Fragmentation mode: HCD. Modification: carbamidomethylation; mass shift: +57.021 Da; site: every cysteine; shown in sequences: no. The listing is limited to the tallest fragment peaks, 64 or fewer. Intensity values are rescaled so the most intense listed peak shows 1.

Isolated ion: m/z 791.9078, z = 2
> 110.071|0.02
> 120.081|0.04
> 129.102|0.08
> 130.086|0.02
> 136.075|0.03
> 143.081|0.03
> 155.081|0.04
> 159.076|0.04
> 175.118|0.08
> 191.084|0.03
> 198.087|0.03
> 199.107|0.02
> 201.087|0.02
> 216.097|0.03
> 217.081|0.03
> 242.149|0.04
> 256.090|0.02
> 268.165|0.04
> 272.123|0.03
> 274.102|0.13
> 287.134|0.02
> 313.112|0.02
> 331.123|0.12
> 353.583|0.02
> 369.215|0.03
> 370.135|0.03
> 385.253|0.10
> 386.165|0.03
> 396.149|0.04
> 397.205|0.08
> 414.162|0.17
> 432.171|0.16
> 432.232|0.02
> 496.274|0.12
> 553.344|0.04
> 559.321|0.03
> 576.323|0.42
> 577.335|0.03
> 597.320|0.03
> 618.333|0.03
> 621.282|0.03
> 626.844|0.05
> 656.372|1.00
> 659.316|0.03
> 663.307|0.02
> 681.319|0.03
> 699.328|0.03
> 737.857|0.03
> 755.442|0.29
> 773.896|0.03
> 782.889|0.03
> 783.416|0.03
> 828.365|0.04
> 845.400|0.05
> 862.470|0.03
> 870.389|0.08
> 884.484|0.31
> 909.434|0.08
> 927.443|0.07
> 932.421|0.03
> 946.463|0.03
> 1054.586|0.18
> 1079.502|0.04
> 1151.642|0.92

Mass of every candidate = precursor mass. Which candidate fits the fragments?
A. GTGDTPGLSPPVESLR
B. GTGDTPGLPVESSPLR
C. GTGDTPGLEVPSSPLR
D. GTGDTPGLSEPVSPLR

C, peptide GTGDTPGLEVPSSPLR.

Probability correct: 99%
Fragment annotation: 155.081 = int. PG, 159.076 = b2, 175.118 = y1, 198.087 = b3-H2O, 199.107 = int. TP, 216.097 = b3, 217.081 = int. DT, 256.090 = int. TGD-H2O, 268.165 = int. PGL, 272.123 = int. PSS, 274.102 = int. TGD, 313.112 = b4-H2O, 331.123 = b4, 369.215 = int. TPGL, 385.253 = y3, 397.205 = int. PGLE, 414.162 = b5-H2O, 432.171 = b5, 496.274 = int. PGLEV, 559.321 = y5, 576.323 = y11++, 618.333 = y12-NH3++, 626.844 = y12++, 656.372 = y6, 681.319 = b8-H2O, 699.328 = b8, 755.442 = y7, 782.889 = parent-H2O++, 828.365 = b9, 884.484 = y8, 909.434 = b10-H2O, 927.443 = b10, 1054.586 = y10, 1151.642 = y11